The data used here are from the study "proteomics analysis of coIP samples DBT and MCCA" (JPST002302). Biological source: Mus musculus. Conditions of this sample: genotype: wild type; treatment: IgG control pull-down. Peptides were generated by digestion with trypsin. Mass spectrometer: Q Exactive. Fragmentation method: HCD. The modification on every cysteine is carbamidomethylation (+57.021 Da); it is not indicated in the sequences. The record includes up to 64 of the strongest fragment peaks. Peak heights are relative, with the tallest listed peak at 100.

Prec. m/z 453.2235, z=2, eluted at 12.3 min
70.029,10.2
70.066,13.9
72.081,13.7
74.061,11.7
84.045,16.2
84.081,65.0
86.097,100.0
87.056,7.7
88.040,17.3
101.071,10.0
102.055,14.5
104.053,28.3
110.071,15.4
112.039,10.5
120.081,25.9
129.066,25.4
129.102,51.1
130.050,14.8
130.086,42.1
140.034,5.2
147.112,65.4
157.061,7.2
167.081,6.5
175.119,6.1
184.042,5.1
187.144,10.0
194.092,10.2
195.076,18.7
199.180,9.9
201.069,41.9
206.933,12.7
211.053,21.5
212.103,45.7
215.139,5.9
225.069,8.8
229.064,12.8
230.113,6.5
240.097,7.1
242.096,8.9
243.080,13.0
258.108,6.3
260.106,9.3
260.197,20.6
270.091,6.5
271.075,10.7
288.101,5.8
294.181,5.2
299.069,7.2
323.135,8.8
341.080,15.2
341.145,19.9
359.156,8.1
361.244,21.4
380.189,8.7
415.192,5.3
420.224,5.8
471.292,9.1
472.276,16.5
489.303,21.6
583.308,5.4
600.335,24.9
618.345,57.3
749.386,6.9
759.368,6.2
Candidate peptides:
  [Acetyl]-NMEQTIK (medium, 80%)
  anything else (very low, 20%)
Measured neutral mass: 904.432 Da
Peaks accounted for:
86.10	immonium L/I
147.11	y1
84.08	immonium K-NH3
618.35	y5
129.10	y1-H2O
212.10	int. QT-H2O
130.09	y1-NH3
104.05	immonium M
129.07	a1
600.34	y5-H2O
489.30	y4
361.24	y3
260.20	y2
341.15	int. EQT-H2O
472.28	y4-NH3
84.05	immonium E-H2O
102.06	immonium E
74.06	immonium T
271.08	b2-NH3
101.07	immonium Q
187.14	int. TI-CO
260.11	a2
471.29	y4-H2O
359.16	int. EQT
87.06	immonium N
157.06	b1
240.10	int. EQ-H2O
749.39	y6
230.11	int. QT
270.09	b2-H2O
258.11	int. EQ
215.14	int. TI
288.10	b2